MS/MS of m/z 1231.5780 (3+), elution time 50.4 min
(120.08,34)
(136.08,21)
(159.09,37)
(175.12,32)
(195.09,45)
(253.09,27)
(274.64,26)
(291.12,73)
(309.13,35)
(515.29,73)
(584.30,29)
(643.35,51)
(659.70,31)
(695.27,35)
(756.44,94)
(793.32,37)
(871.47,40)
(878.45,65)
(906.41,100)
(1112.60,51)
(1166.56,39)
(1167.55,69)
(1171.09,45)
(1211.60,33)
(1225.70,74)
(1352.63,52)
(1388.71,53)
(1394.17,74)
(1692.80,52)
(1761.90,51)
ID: HGNPNSEGLPYWPVMDHDEQ(deam)YLQLDIQPSVGR
Certainty: 0.50
Lower-ranked matches: HGNPNSEGLPYWPVMDHDEQYLQLDIQPSVGR at M+1 [0.25]
Deamidation and a 13C precursor both add about 1 Da.
Interpreted peaks for the first candidate: 906.41 b9, 756.44 y7, 1225.70 y11, 1394.17 y23++, 291.12 b3-H2O, 515.29 y5, 1692.80 y29++, 643.35 y6, 1761.90 y15, 1112.60 y10, 195.09 b2, 871.47 y8, 159.09 imm W, 793.32 b8, 309.13 b3, 175.12 y1, 253.09 DH internal, 136.08 imm Y

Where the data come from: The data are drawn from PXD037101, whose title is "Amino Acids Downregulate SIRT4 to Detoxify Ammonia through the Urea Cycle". The sample is from Mus musculus. Sample conditions: material: liver; extract: carbamyl-lysine peptide immunoenrichment. For digestion, trypsin was used. Fragment spectra were generated by HCD and measured on Orbitrap Fusion Lumos.